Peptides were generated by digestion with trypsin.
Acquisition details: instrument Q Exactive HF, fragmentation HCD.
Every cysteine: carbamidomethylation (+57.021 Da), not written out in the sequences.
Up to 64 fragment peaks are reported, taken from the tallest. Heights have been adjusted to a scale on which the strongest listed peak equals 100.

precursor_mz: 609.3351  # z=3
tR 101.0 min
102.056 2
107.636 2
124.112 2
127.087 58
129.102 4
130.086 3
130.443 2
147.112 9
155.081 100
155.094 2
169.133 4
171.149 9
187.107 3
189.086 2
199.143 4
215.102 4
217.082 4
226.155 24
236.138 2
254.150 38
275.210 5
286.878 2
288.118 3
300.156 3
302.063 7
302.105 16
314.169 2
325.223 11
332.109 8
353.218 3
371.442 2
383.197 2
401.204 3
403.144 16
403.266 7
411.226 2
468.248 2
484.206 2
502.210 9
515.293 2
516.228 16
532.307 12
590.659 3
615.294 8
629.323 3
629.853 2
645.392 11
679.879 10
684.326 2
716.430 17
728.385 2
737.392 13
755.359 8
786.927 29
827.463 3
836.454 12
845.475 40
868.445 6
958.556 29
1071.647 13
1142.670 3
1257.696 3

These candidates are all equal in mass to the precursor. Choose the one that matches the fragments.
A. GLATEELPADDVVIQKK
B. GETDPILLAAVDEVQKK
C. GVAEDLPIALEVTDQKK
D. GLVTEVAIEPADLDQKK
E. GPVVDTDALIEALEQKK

E, that is, GPVVDTDALIEALEQKK.

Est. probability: 99%
Peak labels: [(102.056, "imm E"), (127.087, "a2"), (129.102, "y1-H2O"), (130.086, "y1-NH3"), (147.112, "y1"), (155.081, "b2"), (171.149, "internal VV-CO"), (187.107, "internal VD-CO"), (189.086, "internal DT-CO"), (199.143, "internal VV"), (215.102, "internal VD"), (217.082, "internal DT"), (226.155, "a3"), (236.138, "b3-H2O"), (254.150, "b3"), (275.210, "y2"), (288.118, "internal TDA"), (300.156, "internal DAL"), (314.169, "internal VVD"), (325.223, "a4"), (332.109, "internal DTD"), (353.218, "b4"), (401.204, "internal TDAL"), (403.144, "internal DTDA"), (403.266, "y3"), (411.226, "internal PVVD"), (468.248, "b5"), (532.307, "y4"), (645.392, "y5"), (679.879, "y12++"), (684.326, "b7"), (716.430, "y6"), (728.385, "y13-H2O++"), (737.392, "y13++"), (755.359, "b8"), (786.927, "y14++"), (827.463, "y7-H2O"), (836.454, "y15++"), (845.475, "y7"), (868.445, "b9"), (958.556, "y8"), (1071.647, "y9"), (1142.670, "y10"), (1257.696, "y11")]